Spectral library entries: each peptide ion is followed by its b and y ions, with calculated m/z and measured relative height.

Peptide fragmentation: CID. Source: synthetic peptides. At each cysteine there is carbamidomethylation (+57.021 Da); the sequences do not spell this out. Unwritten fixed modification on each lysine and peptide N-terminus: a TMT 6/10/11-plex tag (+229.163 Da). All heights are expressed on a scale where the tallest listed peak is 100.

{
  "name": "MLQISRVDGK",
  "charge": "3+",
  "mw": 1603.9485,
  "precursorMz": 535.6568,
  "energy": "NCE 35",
  "msms": [[188.642,2,"y1^2"],[361.211,7,"b1"],[376.276,6,"y1"],[402.250,7,"y5^2"],[433.297,62,"y2"],[445.766,2,"y6^2"],[474.295,7,"b2"],[479.789,24,"b6^2"],[502.309,7,"y7^2"],[529.323,15,"b7^2"],[548.324,16,"y3"],[566.338,6,"y8^2"],[586.837,100,"b8^2"],[602.353,17,"b3"],[615.347,3,"b9^2"],[622.880,18,"y9^2"],[647.393,15,"y4"],[715.437,20,"b4"],[802.469,4,"b5"],[803.494,2,"y5"]]
}

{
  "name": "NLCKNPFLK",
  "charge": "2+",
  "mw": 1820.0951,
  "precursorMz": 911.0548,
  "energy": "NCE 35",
  "msms": [[344.213,14,"b1"],[376.276,43,"y1"],[457.297,10,"b2"],[487.797,4,"b4^2"],[489.360,24,"y2"],[544.818,14,"b5^2"],[593.344,8,"b6^2"],[602.895,5,"y6^2"],[617.328,10,"b3"],[636.428,8,"y3"],[666.879,41,"b7^2"],[682.910,8,"y7^2"],[723.421,27,"b8^2"],[733.481,97,"y4"],[739.452,25,"y8^2"],[847.524,50,"y5"],[974.586,26,"b4"],[1088.629,100,"b5"],[1185.681,5,"b6"],[1204.782,13,"y6"],[1332.750,21,"b7"],[1364.812,15,"y7"],[1445.834,36,"b8"],[1477.896,11,"y8"]]
}

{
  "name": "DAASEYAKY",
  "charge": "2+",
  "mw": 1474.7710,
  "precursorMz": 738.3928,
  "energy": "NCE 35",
  "msms": [[345.197,45,"b1"],[387.223,1,"y4^2"],[416.234,32,"b2"],[487.271,32,"b3"],[539.339,28,"y2"],[574.303,18,"b4"],[610.376,30,"y3"],[647.856,100,"b8^2"],[703.346,47,"b5"],[773.440,53,"y4"],[866.409,31,"b6"],[902.482,21,"y5"],[937.446,28,"b7"],[989.514,46,"y6"],[1060.551,30,"y7"],[1131.588,41,"y8"]]
}